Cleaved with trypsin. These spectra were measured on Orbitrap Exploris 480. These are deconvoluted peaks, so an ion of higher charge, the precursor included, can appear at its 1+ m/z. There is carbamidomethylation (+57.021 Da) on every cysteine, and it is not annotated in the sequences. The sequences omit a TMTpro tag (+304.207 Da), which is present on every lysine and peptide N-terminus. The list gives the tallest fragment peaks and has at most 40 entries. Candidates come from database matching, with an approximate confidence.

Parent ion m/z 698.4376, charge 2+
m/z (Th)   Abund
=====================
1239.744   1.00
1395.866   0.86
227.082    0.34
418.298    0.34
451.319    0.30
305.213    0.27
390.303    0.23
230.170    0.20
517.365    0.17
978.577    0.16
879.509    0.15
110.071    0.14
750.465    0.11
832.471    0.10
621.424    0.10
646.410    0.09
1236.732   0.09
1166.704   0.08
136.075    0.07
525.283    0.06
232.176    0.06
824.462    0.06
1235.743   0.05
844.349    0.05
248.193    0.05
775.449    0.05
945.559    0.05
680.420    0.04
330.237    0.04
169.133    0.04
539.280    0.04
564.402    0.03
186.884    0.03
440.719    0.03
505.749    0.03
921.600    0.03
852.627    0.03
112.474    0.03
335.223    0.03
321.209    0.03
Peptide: IVEEGLK
Assignment confidence: toss-up
Also possible: LVEEGLK (toss-up)
I/L variants: identical fragment masses.
Annotation, assuming the first: [(451.319, "y1"), (564.402, "y2"), (621.424, "y3"), (750.465, "y4"), (879.509, "y5"), (978.577, "y6"), (418.298, "b1"), (517.365, "b2"), (646.410, "b3"), (775.449, "b4"), (832.471, "b5"), (945.559, "b6"), (390.303, "a1"), (1395.866, "prec"), (305.213, "intact tag")]